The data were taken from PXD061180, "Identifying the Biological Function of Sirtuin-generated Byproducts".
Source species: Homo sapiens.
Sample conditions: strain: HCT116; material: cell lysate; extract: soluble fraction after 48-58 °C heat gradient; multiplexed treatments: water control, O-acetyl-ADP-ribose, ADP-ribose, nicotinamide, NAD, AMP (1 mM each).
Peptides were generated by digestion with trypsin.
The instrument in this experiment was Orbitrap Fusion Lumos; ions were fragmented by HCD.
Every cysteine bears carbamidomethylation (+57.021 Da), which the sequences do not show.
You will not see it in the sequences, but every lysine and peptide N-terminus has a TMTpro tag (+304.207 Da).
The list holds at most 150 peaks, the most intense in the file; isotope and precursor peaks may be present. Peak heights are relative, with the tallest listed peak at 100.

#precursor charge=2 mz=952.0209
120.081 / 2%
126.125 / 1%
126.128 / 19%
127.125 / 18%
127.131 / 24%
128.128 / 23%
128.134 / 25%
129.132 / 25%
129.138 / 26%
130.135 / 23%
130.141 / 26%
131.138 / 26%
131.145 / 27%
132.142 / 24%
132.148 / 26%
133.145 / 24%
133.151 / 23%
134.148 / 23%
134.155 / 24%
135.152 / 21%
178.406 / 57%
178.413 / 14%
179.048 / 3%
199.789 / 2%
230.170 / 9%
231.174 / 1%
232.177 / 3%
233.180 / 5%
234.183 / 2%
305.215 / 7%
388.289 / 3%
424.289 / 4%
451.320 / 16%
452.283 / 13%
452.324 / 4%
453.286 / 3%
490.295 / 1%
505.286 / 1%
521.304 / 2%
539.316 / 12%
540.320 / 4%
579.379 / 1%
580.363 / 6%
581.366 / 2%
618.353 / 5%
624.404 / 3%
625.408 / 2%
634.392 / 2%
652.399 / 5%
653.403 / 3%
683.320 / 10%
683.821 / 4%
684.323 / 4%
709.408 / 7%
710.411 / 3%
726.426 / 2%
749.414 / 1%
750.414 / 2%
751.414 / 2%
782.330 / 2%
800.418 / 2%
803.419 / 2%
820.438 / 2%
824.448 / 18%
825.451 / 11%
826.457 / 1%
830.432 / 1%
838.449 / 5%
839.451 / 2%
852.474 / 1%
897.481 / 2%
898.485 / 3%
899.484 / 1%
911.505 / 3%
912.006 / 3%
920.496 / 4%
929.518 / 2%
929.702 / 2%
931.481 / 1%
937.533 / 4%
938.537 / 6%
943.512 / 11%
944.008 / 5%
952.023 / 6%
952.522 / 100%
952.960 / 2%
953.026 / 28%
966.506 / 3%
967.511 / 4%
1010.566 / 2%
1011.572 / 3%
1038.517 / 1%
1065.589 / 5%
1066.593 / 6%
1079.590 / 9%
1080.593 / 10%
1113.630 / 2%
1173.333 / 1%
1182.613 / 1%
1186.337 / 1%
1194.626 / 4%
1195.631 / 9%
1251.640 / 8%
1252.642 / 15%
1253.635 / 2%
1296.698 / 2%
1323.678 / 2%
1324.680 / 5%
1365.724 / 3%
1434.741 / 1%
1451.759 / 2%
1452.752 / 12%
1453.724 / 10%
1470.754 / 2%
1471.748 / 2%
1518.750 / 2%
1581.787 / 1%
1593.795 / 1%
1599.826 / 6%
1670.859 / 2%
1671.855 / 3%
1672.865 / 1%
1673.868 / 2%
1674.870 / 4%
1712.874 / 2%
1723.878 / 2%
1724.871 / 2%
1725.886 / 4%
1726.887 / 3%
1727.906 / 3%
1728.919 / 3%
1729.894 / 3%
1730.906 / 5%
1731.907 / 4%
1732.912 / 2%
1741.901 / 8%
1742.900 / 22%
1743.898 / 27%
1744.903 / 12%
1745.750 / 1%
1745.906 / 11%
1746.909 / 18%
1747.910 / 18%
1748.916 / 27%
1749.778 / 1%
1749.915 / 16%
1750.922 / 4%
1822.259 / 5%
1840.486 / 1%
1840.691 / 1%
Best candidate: FSIGDLQEEEK
Match probability: 99%
Modifications: only the fixed ones | Chemical formula: C72[13C]14H137N15[15N]4O28 | Precursor error: +2.1 ppm | Intensity explained: 51% | Bonds covered: 9 of 10 | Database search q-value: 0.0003 | Protein match: MAP3K12-binding inhibitory protein 1 (MBIP, Q9NS73) | Protein positions: 119-129 | Species: Homo sapiens | Neutral mass: 1902.027 Da | Residues whose order the peaks leave open: G4-D5
Ion assignments:
| m/z | ion |
|---|---|
| 451.320 | y1 |
| 580.363 | y2 |
| 838.449 | y4 |
| 966.506 | y5 |
| 1079.590 | y6 |
| 1251.640 | y8 |
| 1451.759 | y10 |
| 452.283 | b1 |
| 539.316 | b2 |
| 652.399 | b3 |
| 824.448 | b5 |
| 937.533 | b6 |
| 1065.589 | b7 |
| 1194.626 | b8 |
| 1323.678 | b9 |
| 820.438 | y4-18 |
| 1434.741 | y10-17 |
| 521.304 | b2-18 |
| 634.392 | b3-18 |
| 424.289 | a1 |
| 624.404 | a3 |
| 943.512 | parent-17(2+) |
| 952.023 | parent(2+) |
| 120.081 | imm. F |
| 305.215 | intact tag |
| 126.125 | tag reporter |
| 126.128 | tag reporter |
| 127.125 | tag reporter |
| 127.131 | tag reporter |
| 128.128 | tag reporter |
| 128.134 | tag reporter |
| 129.132 | tag reporter |
| 129.138 | tag reporter |
| 130.135 | tag reporter |
| 130.141 | tag reporter |
| 131.138 | tag reporter |
| 131.145 | tag reporter |
| 132.142 | tag reporter |
| 132.148 | tag reporter |
| 133.145 | tag reporter |
| 133.151 | tag reporter |
| 134.148 | tag reporter |
| 134.155 | tag reporter |
| 135.152 | tag reporter |
| 452.324 | y1 M+1 |
| 453.286 | b1 M+1 |
| 540.320 | b2 M+1 |
| 581.366 | y2 M+1 |
| 625.408 | a3 M+1 |
| 653.403 | b3 M+1 |
| 825.451 | b5 M+1 |
| 826.457 | b5 M+2 |
| 839.451 | y4 M+1 |
| 944.008 | parent-17(2+) M+1 |
| 1066.593 | b7 M+1 |
| 1080.593 | y6 M+1 |